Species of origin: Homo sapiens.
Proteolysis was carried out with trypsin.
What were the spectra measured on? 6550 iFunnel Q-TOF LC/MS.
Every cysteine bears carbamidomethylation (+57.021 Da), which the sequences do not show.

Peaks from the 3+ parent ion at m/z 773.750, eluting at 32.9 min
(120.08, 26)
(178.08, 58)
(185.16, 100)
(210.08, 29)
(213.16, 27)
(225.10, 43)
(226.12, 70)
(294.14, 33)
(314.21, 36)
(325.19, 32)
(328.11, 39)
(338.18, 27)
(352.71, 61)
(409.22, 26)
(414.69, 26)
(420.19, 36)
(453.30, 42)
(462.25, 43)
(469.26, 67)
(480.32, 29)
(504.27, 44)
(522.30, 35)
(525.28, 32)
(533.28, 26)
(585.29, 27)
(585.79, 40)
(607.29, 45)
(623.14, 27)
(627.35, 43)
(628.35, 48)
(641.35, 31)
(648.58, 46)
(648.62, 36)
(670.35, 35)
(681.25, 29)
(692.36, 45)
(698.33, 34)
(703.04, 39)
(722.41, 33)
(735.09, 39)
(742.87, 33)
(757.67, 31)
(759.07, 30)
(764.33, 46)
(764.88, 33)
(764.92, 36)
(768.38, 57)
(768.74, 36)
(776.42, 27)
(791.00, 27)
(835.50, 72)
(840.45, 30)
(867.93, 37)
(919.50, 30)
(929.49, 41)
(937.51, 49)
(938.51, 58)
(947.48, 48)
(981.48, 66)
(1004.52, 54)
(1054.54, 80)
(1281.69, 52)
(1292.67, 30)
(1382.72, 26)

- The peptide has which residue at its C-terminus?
  Lysine (K)

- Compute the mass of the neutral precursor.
  2318.228 Da, where the mass equals 3 times (m/z − 1.00728).

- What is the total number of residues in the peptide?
  A total of 22 residues.

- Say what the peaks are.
  imm(F) at 120.08; a2 at 185.16; b2 at 213.16; b3 at 314.21; internal SHL at 338.18; b7-H2O++ at 352.71; internal LASH at 409.22; y4 at 462.25; y9++ at 469.26; b5-H2O at 480.32; y5 at 533.28; b12++ at 641.35; y6 at 670.35; b7 at 722.41; y14++ at 742.87; b8 at 835.50; y8 at 840.45; y16++ at 867.93; y9-H2O at 919.50; b18++ at 929.49; y9 at 937.51; y9 isotope at 938.51; b12 at 1281.69; b13 at 1382.72

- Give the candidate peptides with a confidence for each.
  LVTLASHLPSDFTPAVHASLDK
Probability correct: 99%

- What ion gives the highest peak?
  mz=185.16; ion=a2; description=the first 2 residues (LV), charge 1+, minus CO